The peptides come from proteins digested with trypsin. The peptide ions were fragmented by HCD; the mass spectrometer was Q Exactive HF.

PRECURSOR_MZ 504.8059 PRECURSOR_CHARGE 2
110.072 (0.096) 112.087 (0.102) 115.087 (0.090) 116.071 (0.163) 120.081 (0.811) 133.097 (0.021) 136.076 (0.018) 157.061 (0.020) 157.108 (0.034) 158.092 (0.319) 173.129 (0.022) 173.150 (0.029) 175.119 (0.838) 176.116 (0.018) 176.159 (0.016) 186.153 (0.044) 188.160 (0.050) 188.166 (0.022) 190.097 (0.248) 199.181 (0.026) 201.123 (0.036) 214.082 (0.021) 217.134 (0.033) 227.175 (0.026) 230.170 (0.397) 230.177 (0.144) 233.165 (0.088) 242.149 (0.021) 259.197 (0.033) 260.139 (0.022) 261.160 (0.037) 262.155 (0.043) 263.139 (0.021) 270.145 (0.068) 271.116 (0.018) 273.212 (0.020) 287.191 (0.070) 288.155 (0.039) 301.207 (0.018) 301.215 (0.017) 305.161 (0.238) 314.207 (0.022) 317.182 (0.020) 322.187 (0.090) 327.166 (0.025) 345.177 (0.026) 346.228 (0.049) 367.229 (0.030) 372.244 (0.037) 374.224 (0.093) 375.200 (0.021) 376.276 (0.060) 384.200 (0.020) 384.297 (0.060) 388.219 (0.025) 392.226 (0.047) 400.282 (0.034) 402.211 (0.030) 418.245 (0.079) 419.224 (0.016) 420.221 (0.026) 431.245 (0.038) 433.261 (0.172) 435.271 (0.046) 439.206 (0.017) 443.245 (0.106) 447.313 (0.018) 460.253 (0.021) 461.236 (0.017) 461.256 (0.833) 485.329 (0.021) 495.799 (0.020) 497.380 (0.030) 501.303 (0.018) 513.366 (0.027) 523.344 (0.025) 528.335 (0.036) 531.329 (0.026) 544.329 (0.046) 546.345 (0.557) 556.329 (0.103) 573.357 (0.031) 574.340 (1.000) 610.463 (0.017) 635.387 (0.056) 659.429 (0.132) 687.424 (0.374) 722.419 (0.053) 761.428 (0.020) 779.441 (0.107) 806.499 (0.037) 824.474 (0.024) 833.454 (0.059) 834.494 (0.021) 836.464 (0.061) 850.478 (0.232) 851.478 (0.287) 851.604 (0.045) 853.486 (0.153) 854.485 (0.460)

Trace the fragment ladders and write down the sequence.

The precursor m/z of 504.8059 at charge 2+ translates to a neutral mass of 1007.597 Da.

y ions, from the C-terminus, starting at water plus a proton (19.018):
y1 175.119: +156.101 = R
y2 322.187: +147.068 = F
y3 435.271: +113.084 = L/I
y5 635.387: +200.116 = a gap that fits L/I + S, or T + V (order open)
y6 722.419: +87.032 = S
What remains between the final y ion and the whole peptide (MH+)? 286.19 = G with the terminal +229.16

b-ion ladder, read starting at the N-terminus, from a single proton (1.007):
b1 287.191: +286.184 = G with the terminal +229.16
b2 374.224: +87.033 = S
b3 461.256: +87.032 = S
b4 574.340: +113.084 = L/I
b5 687.424: +113.084 = L/I
b6 834.494: +147.070 = F
What remains between the final b ion and the whole peptide (MH+, less water)? 156.10 = R

For the matched peptide, (tmt)-GSSLLFR, the calculated mass is 1007.597 Da. The mass differences alone cannot distinguish L from I.

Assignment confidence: 95%
Peak identities:
b4: 574.340
y1: 175.119
b3: 461.256
F immonium: 120.081
a4: 546.345
cleaved tag: 230.170
b5: 687.424
y1-NH3: 158.092
y2-NH3: 305.161
a3: 433.261
a5: 659.429
b3-H2O: 443.245
b4-H2O: 556.329
R-NH3 immonium: 112.087
b2: 374.224
y2: 322.187
int(LF-CO): 233.165
y3-NH3: 418.245
b1: 287.191
int(SSL-H2O): 270.145
y5: 635.387
y6: 722.419
a2: 346.228
y3: 435.271
int(SSL): 288.155
int(LF): 261.160
a6: 806.499
int(SL): 201.123
y1-H2O: 157.108
a1: 259.197
int(LL): 227.175
y4-NH3: 531.329
int(LL-CO): 199.181
int(SLL): 314.207
int(SL-CO): 173.129
b6: 834.494
p-H2O++: 495.799